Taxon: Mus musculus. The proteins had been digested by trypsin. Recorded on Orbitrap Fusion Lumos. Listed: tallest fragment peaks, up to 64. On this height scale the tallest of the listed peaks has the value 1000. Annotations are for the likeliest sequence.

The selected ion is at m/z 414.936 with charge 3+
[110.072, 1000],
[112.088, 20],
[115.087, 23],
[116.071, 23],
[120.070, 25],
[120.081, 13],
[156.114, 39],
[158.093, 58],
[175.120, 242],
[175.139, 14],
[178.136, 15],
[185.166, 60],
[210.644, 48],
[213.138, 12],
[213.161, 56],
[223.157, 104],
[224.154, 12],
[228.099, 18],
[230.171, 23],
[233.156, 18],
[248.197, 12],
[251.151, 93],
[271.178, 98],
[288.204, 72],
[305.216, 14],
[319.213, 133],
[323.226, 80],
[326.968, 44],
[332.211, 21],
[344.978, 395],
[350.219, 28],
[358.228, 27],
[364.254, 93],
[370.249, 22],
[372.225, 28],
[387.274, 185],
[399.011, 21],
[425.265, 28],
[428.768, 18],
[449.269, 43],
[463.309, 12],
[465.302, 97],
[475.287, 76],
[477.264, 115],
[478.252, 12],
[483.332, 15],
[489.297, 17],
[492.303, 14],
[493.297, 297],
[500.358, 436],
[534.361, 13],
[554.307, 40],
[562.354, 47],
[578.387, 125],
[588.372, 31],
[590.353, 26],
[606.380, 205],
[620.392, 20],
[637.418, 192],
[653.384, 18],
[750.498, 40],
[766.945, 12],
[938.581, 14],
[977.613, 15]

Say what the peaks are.
175.120  y1 +R
288.204  y2 +L
425.265  y3 +H
213.138  y3++
637.418  y5 +IV
319.213  y5++
750.498  y6 +L
493.297  b2 +(tmtpro)-ST
606.380  b3 +L
158.093  y1-NH3
271.178  y2-NH3
620.392  y5-NH3
475.287  b2-H2O
588.372  b3-H2O
364.254  a1
465.302  a2
578.387  a3
185.166  internal IV-CO
213.161  internal IV
223.157  internal HL-CO
251.151  internal HL
350.219  internal IVH
110.072  imm(H)
112.088  imm(R-NH3)
305.216  tag ion

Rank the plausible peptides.
1) (tmtpro)-STLIVHLR, probability 0.95

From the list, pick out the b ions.
b2 and b3.